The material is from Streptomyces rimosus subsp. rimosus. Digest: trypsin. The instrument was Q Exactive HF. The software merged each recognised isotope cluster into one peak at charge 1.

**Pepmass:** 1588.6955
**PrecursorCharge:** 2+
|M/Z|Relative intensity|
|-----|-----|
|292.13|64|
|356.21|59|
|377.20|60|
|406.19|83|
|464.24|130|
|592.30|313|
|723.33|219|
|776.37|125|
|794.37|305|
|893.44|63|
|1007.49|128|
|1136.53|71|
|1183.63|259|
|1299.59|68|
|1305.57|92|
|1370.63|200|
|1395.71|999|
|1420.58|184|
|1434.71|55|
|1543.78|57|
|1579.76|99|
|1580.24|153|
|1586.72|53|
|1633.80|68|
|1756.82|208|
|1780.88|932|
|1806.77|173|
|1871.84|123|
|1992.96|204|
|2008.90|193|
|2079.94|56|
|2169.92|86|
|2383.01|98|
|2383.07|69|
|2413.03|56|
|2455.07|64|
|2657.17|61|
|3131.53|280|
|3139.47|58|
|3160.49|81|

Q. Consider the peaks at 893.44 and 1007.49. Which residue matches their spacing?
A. A gap of 114.05 fits asparagine (N), residue mass 114.04.

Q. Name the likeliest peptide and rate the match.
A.
#1 YGAVEMLDSMAHDGLTDAYENVAMGASTEK - 99%

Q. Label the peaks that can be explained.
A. 377.20 -> y3; 464.24 -> y4; 592.30 -> y6; 723.33 -> y7; 794.37 -> y8; 893.44 -> y9; 1007.49 -> y10; 1136.53 -> y11; 1299.59 -> y12; 1370.63 -> y13; 1586.72 -> y15; 1756.82 -> y17; 1871.84 -> y18; 2008.90 -> y19; 2079.94 -> y20; 2413.03 -> y23; 2657.17 -> y25; 292.13 -> b3; 1305.57 -> b12; 1420.58 -> b13; 1806.77 -> b17; 2169.92 -> b20; 2383.01 -> b22; 776.37 -> y8-H2O

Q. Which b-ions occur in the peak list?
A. b3, b12, b13, b17, b20 and b22.

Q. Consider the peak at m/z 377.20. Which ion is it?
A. m/z 377.20 is identified as y3, representing the last 3 residues (TEK), charge 1+.